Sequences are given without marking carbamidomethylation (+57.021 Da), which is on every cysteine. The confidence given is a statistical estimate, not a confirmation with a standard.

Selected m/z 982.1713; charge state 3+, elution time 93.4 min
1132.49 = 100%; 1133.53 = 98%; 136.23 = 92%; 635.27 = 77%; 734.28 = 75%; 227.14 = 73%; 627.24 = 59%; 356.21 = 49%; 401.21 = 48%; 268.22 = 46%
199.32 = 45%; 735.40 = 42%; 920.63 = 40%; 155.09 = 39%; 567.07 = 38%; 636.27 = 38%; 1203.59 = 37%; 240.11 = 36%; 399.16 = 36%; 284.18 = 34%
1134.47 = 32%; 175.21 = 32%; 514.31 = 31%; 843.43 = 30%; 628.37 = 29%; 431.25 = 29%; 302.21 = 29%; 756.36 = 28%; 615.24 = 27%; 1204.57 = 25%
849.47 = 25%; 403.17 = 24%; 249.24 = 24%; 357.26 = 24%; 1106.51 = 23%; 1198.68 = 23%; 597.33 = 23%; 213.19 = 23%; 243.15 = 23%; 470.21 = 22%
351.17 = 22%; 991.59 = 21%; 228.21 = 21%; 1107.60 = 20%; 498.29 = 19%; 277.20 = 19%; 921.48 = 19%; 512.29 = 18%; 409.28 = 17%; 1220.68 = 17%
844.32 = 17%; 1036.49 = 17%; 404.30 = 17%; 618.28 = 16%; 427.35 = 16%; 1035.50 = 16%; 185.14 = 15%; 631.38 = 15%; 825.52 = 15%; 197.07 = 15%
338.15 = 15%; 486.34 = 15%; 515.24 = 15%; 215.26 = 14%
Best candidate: ILEPGM(ox)VLTVEPGLYIAPDADVPEAYR
Probability correct: 0.99
Modified residues: oxidation on M6
Cleavages seen: 15 of 26
Neutral mass: 2943.492 Da
Residues the ladder does not order: P4-V7, L8-E11, G13-I16, P23-E24
What each peak is: {"136.23": "immonium Y", "175.21": "y1", "227.14": "b2", "338.15": "y2", "356.21": "b3", "409.28": "y3", "618.28": "y5-NH3", "635.27": "y5", "636.27": "y5 13C", "734.28": "y6", "735.40": "y6 13C", "756.36": "b7", "825.52": "y15^2", "849.47": "y7", "920.63": "y8", "921.48": "y8 13C", "1035.50": "y9", "1106.51": "b21^2", "1132.49": "y10", "1198.68": "b11", "1203.59": "y11", "1204.57": "y11 13C"}

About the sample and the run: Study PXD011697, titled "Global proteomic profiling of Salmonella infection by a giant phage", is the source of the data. Sample conditions: organism: Salmonella enterica serovar Typhimurium; material: cells; medium: M9CA medium with glucose. Protease for the digest: trypsin. Which instrument? Orbitrap Fusion Lumos. Low-resolution MS/MS; allow 0.5 m/z on fragment masses.